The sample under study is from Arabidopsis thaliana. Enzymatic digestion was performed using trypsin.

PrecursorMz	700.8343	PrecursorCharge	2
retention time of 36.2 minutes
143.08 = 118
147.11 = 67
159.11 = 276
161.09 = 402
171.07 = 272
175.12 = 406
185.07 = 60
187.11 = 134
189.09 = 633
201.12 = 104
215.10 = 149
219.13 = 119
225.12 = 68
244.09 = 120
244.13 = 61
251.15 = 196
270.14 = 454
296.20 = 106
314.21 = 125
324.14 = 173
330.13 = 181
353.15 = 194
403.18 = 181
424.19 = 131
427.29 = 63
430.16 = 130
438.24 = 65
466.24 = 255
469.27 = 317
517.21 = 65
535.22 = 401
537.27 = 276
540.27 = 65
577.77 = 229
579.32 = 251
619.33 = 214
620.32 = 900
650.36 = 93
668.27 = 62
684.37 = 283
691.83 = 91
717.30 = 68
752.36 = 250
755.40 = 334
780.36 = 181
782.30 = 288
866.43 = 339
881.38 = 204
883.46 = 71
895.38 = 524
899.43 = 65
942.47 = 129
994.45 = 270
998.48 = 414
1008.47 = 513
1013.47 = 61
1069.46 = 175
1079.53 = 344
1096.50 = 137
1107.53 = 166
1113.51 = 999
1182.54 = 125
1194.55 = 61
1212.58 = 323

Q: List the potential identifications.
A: TSVDDQASQHLLS
Estimated probability: 99%

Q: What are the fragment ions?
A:
159.11,int SV-CO
161.09,a2
171.07,b2-H2O
187.11,int SV
189.09,b2
201.12,y2-H2O
215.10,int VD
219.13,y2
244.09,int DQ
251.15,int HL
270.14,b3-H2O
314.21,y3-H2O
330.13,int VDD
353.15,int SQH
403.18,b4
424.19,int ASQH
430.16,int DDQA
466.24,int SQHL
469.27,y4
535.22,b10²⁺
579.32,y5-H2O
684.37,y6
691.83,p-H2O²⁺
717.30,b7
755.40,y7
866.43,y8-NH3
883.46,y8
998.48,y9
1069.46,b10
1096.50,y10-NH3
1113.51,y10
1182.54,b11
1194.55,y11-H2O
1212.58,y11

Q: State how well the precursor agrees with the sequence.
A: The expected m/z is 700.8362, making the error -2.8 ppm.

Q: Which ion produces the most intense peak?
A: m/z 1113.51, ion y10, the last 10 residues (DDQASQHLLS), charge 1+.

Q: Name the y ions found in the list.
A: y2, y4, y6, y7, y8, y9, y10 and y11.

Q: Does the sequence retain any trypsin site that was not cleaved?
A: It has none.